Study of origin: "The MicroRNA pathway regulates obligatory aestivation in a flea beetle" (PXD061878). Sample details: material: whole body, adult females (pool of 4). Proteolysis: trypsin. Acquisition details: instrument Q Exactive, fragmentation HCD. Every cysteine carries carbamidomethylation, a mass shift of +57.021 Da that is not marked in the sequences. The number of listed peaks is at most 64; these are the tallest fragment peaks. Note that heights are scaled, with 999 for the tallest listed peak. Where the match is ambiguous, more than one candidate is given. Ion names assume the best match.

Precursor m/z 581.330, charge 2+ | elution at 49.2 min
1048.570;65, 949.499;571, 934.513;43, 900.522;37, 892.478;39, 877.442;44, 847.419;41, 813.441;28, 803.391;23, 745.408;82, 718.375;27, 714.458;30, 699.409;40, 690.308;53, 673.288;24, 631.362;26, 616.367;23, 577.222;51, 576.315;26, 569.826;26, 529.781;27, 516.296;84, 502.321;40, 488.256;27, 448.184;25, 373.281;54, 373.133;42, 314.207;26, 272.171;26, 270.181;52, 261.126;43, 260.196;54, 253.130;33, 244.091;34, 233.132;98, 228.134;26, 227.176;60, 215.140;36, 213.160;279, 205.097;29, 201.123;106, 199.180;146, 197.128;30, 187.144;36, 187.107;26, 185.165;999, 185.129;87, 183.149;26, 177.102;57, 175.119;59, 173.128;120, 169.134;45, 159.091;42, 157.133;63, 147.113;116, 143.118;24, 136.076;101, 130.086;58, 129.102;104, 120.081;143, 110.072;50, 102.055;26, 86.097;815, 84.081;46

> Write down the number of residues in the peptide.
10 residues long.

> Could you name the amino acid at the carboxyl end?
K, lysine.

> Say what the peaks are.
y1+ +K (147.113), y2+ +L (260.196), y3+ +I (373.281), y4+ +E (502.321), y5+ +E (631.362), y6+ +N (745.408), y7+ +F (892.478), y8+ +G (949.499), y9+ +V (1048.570), b2+ +LV (213.160), b3+ +G (270.181), y1-H2O+ (129.102), y1-NH3+ (130.086), a2+ (185.165), internal-GF-CO (177.102), internal-IL-CO (199.180), internal-GF (205.097), internal-IL (227.176), internal-NE (244.091), internal-NEE (373.133), internal-GFNE (448.184), Imm-K-NH3 (84.081), Imm-L/I (86.097), Imm-E (102.055), Imm-F (120.081)

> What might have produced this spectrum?
- LVGFNEEILK - 99%